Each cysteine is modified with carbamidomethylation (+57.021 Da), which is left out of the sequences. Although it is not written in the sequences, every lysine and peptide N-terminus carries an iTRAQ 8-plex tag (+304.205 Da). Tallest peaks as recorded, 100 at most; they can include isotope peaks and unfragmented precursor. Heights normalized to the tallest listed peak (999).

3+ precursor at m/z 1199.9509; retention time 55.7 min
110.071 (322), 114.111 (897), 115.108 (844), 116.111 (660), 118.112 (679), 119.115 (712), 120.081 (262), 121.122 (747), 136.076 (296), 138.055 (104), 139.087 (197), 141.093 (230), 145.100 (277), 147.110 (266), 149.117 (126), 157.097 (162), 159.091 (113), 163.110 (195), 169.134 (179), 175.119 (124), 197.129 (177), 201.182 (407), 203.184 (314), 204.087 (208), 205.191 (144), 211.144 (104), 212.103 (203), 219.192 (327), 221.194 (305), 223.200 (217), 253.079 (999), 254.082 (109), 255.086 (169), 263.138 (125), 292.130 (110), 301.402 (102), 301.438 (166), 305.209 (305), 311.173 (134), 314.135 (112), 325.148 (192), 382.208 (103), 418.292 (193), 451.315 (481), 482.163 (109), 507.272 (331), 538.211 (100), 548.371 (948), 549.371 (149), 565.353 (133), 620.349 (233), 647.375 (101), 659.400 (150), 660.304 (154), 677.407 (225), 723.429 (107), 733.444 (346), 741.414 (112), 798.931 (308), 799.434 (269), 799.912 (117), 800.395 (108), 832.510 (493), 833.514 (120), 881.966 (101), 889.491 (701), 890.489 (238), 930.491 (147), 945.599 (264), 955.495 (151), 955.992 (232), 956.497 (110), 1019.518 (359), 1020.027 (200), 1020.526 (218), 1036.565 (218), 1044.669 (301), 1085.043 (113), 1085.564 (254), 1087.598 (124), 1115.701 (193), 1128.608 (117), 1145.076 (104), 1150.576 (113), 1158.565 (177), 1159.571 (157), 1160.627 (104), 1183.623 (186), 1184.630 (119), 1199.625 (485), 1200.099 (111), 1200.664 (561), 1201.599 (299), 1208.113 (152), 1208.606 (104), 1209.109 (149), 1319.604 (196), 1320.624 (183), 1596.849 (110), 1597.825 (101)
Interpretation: SDLIVLVAHNDDPTDQMFVFFPDEPK, very strong
Mods: only the fixed ones; Elemental formula: C150[13C]14H249N37[15N]2O49S; Calculated monoisotopic mass: 3596.8322 Da; Mass error: -0.4 ppm; Matched intensity: 54%; Protein match: DNA-directed RNA polymerases I, II, and III subunit RPABC1 (C7M84_014735, A0A3R7PI13); Position in protein: 39-64; Taxon: Penaeus vannamei; Measured neutral mass: 3596.831 Da; Residues the ladder does not order: S1-D2, H9-D11, P13-D15, P22-D23
Explained peaks: 548.371 = y2 | 114.111 = reporter ion | 115.108 = reporter ion | 121.122 = reporter ion | 119.115 = reporter ion | 889.491 = y5 | 118.112 = reporter ion | 116.111 = reporter ion | 832.510 = b5 | 451.315 = y1 | 1019.518 = b16²⁺ | 733.444 = b4 | 507.272 = b2 | 110.071 = imm H | 798.931 = b12²⁺ | 1044.669 = b7 | 799.434 = b12²⁺+i | 945.599 = b6 | 890.489 = y5+i | 620.349 = b3 | 955.992 = b15²⁺+i | 677.407 = y3 | 1036.565 = y6 | 1020.526 = b16²⁺+2i | 1020.027 = b16²⁺+i | 1115.701 = b8 | 1183.623 = y7 | 1158.565 = b18²⁺ | 1208.113 = b19²⁺ | 955.495 = b15²⁺ | 659.400 = y3-H2O | 1209.109 = b19²⁺+2i | 549.371 = y2+i | 833.514 = b5+i | 1184.630 = y7+i | 1085.043 = b17²⁺ | 314.135 = int(DPT) | 741.414 = b11²⁺ | 956.497 = b15²⁺+2i | 1596.849 = b12 | 482.163 = int(HNDD) | 1208.606 = b19²⁺+i

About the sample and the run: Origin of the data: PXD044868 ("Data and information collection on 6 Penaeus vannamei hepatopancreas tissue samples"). Organism of origin: Penaeus vannamei. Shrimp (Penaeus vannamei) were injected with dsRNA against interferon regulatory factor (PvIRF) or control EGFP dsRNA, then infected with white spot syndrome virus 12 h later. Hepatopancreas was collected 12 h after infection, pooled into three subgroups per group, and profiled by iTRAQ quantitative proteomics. Sample conditions: material: hepatopancreas; treatment: white spot syndrome virus infection; time: 12 h post infection. The proteins underwent trypsin digestion. The mass spectrometer used for acquisition was Q Exactive HF.